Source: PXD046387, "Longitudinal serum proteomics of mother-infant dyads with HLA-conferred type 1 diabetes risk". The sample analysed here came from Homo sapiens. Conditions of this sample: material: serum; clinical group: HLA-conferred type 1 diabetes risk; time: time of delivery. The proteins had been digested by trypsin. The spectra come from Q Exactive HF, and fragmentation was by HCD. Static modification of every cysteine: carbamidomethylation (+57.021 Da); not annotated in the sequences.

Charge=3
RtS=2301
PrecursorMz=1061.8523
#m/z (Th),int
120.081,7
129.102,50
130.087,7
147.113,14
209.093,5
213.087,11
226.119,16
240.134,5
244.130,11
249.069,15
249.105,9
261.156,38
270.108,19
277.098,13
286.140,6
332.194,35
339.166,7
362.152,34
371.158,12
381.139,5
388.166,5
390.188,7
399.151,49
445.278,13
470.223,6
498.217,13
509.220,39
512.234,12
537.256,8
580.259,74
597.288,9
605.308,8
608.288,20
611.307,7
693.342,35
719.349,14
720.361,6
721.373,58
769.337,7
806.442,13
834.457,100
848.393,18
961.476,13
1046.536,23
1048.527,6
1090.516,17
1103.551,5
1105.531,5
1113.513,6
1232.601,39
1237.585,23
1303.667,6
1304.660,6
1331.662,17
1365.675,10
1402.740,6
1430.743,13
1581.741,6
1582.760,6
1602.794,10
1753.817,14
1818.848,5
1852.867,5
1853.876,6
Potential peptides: not identified